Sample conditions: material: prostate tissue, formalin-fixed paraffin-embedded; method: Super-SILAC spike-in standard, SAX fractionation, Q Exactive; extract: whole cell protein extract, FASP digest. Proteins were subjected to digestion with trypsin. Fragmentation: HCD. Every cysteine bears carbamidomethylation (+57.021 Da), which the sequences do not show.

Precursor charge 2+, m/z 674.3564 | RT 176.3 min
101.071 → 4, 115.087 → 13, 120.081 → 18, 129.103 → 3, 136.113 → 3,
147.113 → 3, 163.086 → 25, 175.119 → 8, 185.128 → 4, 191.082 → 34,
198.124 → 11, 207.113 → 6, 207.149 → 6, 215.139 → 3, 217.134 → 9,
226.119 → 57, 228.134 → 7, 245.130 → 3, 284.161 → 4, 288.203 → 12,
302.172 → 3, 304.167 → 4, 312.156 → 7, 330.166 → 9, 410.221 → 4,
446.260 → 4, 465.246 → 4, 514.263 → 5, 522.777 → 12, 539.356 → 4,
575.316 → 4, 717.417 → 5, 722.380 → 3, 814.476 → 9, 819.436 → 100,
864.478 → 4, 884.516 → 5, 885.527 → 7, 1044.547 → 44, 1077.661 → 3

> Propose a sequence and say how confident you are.
[+43.0058]-FLPQPFTGEIR
Estimated probability: 99%
Other contenders: -

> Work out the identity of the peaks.
mz,ion
175.119,y1
288.203,y2
575.316,y5
722.380,y6
819.436,y7
410.221,y7^2
1044.547,y9
522.777,y9^2
191.082,b1
304.167,b2
465.246,y8-18^2
514.263,y9-17^2
163.086,a1
198.124,PQ-28 internal
217.134,PF-28 internal
226.119,PQ internal
245.130,PF internal
101.071,imm(Q)
120.081,imm(F)

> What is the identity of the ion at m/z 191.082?
The ion observed at m/z 191.082 is b1. It represents the first residue (F), charge 1+.